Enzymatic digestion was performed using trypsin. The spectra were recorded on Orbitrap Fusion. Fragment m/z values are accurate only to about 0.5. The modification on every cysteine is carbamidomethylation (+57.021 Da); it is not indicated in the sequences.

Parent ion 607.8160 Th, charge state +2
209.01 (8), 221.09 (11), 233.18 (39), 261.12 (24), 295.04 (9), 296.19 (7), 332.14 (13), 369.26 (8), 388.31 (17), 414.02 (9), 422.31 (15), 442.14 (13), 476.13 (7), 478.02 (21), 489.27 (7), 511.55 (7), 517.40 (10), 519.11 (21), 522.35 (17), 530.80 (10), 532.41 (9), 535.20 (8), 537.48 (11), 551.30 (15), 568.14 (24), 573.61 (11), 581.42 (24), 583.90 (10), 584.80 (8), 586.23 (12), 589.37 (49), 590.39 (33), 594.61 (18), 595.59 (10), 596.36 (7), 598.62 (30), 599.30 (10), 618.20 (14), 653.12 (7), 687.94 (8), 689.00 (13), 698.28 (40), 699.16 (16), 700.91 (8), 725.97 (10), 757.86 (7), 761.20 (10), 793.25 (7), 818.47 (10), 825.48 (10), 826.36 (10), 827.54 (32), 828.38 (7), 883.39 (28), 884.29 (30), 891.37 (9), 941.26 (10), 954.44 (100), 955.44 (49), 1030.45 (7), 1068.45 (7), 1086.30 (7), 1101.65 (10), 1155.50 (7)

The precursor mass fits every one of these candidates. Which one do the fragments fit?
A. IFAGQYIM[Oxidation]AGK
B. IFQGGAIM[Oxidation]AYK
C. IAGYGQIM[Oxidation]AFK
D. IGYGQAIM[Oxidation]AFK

Answer: A
Counting the matched b and y ions gives 16 for A, 8 for B, 5 for C and 6 for D.

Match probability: 0.99
Peaks accounted for: 233.18 is a(2), 261.12 is b(2), 332.14 is b(3), 422.31 is y(4), 442.14 is y(8)++, 489.27 is a(5), 535.20 is y(5), 551.30 is y(10)++, 698.28 is y(6), 699.16 is y(6) isotope, 793.25 is b(7), 826.36 is y(7), 883.39 is y(8), 954.44 is y(9), 955.44 is y(9) isotope, 1068.45 is b(10), 1101.65 is y(10)